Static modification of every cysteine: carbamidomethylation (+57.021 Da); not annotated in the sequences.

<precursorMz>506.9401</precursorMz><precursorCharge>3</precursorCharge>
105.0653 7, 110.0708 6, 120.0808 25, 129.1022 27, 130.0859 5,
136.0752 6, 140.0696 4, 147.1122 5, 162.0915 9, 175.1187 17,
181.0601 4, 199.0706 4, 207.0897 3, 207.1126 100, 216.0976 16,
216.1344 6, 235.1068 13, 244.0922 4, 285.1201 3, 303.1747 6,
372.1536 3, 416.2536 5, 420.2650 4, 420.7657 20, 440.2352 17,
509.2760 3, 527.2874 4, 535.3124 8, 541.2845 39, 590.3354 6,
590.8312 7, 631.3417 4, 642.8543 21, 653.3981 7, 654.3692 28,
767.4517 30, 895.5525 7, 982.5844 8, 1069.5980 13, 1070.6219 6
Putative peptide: SFSQSSKLITHQR
ID confidence: secure
Modified residues: none
Theoretical neutral mass: 1517.7950 Da
Explained intensity: 74%
Bonds covered: 10 of 12
Peak identities:
207.1126: a(2)
541.2845: y(4)
767.4517: y(6)
654.3692: y(5)
120.0808: F immonium
642.8543: y(11)^2
175.1187: y(1)
440.2352: y(3)
216.0976: int(SQ)
235.1068: b(2)
1069.5980: y(9)
982.5844: y(8)
535.3124: y(9)^2
590.8312: y(10)-17^2
895.5525: y(7)
303.1747: y(2)
590.3354: y(10)-18^2
110.0708: H immonium
216.1344: int(SK)
416.2536: int(SSKL)

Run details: Sample conditions: run type: standard. Note that fragmentation was by HCD. The sample consists of synthetic peptides.